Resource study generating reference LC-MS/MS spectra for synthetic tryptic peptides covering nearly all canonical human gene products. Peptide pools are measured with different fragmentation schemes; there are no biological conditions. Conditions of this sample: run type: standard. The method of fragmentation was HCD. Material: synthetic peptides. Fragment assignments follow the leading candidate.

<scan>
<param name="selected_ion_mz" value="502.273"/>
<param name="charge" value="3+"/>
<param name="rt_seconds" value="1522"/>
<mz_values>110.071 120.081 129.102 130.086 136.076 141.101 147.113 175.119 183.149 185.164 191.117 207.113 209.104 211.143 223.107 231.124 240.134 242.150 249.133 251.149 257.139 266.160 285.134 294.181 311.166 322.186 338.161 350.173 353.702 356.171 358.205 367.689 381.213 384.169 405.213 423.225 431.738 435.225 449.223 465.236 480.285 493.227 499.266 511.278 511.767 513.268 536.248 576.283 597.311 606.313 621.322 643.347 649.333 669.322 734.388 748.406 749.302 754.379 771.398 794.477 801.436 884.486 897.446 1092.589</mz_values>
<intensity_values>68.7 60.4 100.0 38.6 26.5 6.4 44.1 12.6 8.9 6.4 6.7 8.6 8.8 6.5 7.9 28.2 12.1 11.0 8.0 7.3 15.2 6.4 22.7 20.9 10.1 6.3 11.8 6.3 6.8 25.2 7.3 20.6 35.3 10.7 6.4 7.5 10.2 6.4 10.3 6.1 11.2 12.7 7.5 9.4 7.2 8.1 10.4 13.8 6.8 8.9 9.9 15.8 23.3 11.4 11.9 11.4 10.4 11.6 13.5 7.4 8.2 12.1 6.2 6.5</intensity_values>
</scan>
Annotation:
147.113,y1
294.181,y2
381.213,y3
480.285,y4
643.347,y5
771.398,y6
884.486,y7
511.278,y8^2
1092.589,y9
266.160,b2
621.322,b5
311.166,b5^2
431.738,b7^2
513.268,b8^2
606.313,b10^2
129.102,y1-H2O
130.086,y1-NH3
754.379,y6-NH3
249.133,b2-NH3
423.225,b7-NH3^2
597.311,b10-H2O^2
209.104,int(AH)
242.150,int(LQ)
251.149,int(HL)
257.139,int(HF-CO)
285.134,int(HF)
322.186,int(AHL)
350.173,int(YVS)
356.171,int(HFA)
405.213,int(LQY)
493.227,int(HFAH)
110.071,H immonium
120.081,F immonium
136.076,Y immonium
First choice: KHFAHLQYVSFK, probability 0.99
Modified residues: none
Formula: C73H105N19O16
Calculated monoisotopic mass: 1503.7987 Da
Intensity explained: 68%
Backbone bonds with an ion: 10 of 11
Neutral mass: 1503.797 Da